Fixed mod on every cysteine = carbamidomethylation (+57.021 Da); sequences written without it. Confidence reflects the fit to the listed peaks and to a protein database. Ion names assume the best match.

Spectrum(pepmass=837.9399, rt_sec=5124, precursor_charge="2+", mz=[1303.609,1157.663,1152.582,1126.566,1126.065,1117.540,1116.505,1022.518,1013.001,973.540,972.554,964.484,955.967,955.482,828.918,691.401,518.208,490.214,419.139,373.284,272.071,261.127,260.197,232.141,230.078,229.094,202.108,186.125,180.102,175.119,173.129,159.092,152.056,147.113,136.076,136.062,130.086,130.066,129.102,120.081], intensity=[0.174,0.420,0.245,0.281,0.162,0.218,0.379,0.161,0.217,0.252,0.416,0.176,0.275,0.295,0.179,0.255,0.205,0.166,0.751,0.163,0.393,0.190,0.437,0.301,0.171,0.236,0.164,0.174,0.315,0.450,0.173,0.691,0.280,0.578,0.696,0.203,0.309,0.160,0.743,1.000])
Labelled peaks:
m/z 147.113: y1 +K
m/z 260.197: y2 +I
m/z 373.284: y3 +L
m/z 972.554: y8
m/z 1157.663: y10 +GK
m/z 272.071: b2 +[-17.0265]-QC
m/z 419.139: b3 +F
m/z 518.208: b4 +V
m/z 1116.505: b10
m/z 129.102: y1-H2O
m/z 130.086: y1-NH3
m/z 490.214: a4
m/z 186.125: int(GK)
m/z 120.081: immonium F
m/z 159.092: immonium W
Candidate: [-17.0265]-QCFVGKDAVQWLIK, probability 99%
Elemental formula: C78H119N19O20S | Calculated monoisotopic mass: 1673.8599 Da | Matched intensity: 52% | Protein: DEP domain-containing protein (Esi_0120_0001, D7FIE7) | Residues: 46-59 | Observed mass: 1673.865 Da

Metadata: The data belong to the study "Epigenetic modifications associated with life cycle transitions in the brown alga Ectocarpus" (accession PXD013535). organism=Ectocarpus siliculosus. Experimental condition: strain: Ec32; material: histones from isolated nuclei; extract: acid-extracted histones, SDS-PAGE gel band, protease digest. Cleaved with trypsin. Instrument used: Q Exactive HF-X. Fragmentation used: HCD.